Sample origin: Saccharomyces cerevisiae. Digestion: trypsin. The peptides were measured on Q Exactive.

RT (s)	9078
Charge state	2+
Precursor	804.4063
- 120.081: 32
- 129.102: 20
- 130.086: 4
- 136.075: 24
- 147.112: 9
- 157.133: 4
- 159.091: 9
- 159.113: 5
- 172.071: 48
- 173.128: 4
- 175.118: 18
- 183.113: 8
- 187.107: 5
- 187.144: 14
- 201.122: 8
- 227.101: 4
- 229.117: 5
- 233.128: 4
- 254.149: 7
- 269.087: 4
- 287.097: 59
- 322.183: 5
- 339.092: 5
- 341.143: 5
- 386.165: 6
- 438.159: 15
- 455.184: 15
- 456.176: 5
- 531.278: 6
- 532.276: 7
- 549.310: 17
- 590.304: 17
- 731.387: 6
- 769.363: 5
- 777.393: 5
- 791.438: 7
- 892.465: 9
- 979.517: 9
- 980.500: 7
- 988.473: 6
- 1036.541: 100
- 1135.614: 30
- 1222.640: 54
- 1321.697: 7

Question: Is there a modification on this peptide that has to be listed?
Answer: No, there is none to report.

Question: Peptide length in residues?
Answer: Length: 15 residues.

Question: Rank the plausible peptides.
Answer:
1) NGDVSVGSTLENIFR (prob. 99%)

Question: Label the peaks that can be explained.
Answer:
1036.541 → y9
287.097 → b3
1222.640 → y11
172.071 → b2
120.081 → imm F
1135.614 → y10
175.118 → y1
549.310 → y4
455.184 → b5-H2O
979.517 → y8
1321.697 → y12
791.438 → y6
386.165 → b4
322.183 → y2
159.113 → int VS-CO
187.107 → int VS
456.176 → b5-NH3
269.087 → b3-H2O

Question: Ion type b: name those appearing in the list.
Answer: b2, b3 and b4.

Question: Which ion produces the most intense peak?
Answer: The ion at m/z 1036.541 is y9, corresponding to the last 9 residues (GSTLENIFR), charge 1+.

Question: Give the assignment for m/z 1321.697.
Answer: The identity of the m/z 1321.697 peak is y12: the last 12 residues (VSVGSTLENIFR), charge 1+.

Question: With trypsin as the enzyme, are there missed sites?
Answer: Missed cleavages: none.